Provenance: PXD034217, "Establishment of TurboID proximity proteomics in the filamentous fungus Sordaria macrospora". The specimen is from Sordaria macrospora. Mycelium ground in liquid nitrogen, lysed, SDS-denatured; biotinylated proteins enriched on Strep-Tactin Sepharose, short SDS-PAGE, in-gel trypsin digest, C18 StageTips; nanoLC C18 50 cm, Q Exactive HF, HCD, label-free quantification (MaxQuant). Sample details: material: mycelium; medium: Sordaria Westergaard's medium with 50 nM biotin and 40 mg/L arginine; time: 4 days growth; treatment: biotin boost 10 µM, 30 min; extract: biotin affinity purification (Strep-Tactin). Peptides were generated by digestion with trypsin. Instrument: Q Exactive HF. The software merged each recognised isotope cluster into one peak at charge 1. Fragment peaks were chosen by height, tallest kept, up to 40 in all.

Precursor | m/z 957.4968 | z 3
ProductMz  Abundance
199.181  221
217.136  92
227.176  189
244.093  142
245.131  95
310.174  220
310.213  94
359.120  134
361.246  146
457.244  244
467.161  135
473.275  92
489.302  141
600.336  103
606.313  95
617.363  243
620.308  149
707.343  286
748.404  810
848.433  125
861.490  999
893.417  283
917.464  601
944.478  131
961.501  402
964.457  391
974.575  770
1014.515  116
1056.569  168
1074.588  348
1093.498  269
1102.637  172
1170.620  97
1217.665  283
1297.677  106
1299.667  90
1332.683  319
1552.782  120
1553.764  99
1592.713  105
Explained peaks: y3+ (361.25) | y4+ (489.30) | y5+ (617.36) | y6+ (748.40) | y7+ (861.49) | y8+ (974.58) | y9+ (1102.64) | y10+ (1217.67) | y11+ (1332.68) | y13+ (1552.78) | b2+ (227.18) | b5+ (606.31) | b8+ (961.50) | b9+ (1074.59) | y5-NH3+ (600.34) | b8-NH3+ (944.48) | b9-H2O+ (1056.57) | a2+ (199.18) | int(LM-CO) (217.14) | int(N[Deamidated]Q) (244.09) | int(LM) (245.13) | int(DN[Deamidated]Q) (359.12) | int(TLQN) (457.24) | int(MGYD) (467.16)
Candidate: LLYDTLQNILMGYDN[Deamidated]QIIMQQTLK
P(correct): 95%
Other possibilities: none
PTMs: deamidation on N15; Elemental formula: C128H208N30O40S2; Precursor error: +2.8 ppm; Cleavages seen: 14 of 23; Source protein: Biotin carboxylase (SMACR_09567, A0A8S8ZG96); Location: 796-819; Species: Sordaria macrospora; Neutral mass: 2869.469 Da